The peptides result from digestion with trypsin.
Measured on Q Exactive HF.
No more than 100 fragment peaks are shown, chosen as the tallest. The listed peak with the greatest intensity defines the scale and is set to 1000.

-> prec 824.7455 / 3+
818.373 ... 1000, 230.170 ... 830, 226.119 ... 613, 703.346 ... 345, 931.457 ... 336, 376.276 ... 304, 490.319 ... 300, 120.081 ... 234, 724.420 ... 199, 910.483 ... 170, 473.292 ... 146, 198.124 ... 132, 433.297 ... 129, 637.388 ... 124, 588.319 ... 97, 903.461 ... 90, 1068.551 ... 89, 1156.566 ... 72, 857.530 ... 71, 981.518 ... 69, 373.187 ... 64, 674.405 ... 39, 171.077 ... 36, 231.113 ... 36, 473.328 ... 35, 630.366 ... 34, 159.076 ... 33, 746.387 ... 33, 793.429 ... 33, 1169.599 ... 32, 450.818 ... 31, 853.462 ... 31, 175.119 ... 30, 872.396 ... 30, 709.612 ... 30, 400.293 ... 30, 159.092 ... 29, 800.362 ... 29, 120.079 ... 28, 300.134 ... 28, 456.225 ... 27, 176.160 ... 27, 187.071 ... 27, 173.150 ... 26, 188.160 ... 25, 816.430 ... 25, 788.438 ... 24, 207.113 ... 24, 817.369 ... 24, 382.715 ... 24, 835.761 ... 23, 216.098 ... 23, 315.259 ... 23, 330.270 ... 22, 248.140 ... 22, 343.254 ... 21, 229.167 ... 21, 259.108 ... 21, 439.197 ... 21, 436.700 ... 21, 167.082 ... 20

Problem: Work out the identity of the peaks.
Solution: 376.276 y1 +K(+229.16) | 490.319 y2 +N | 637.388 y3 +F | 724.420 y4 +S | 853.462 y5 +E | 910.483 y6 +G | 981.518 y7 +A | 1068.551 y8 +S | 1169.599 y9 +T | 473.292 b2 +DK(+229.16) | 588.319 b3 +D | 703.346 b4 +D | 818.373 b5 +D | 931.457 b6 +L | 1156.566 b8 +PQ | 800.362 b5-H2O | 903.461 a6 | 159.076 internal SA | 187.071 internal GE | 198.124 internal PQ-CO | 216.098 internal SAG | 226.119 internal PQ | 373.187 internal PQF | 120.081 imm F | 230.170 cleaved tag

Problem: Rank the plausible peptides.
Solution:
  DK(+229.16)DDDLPQFTSAGESFNK(+229.16): very strong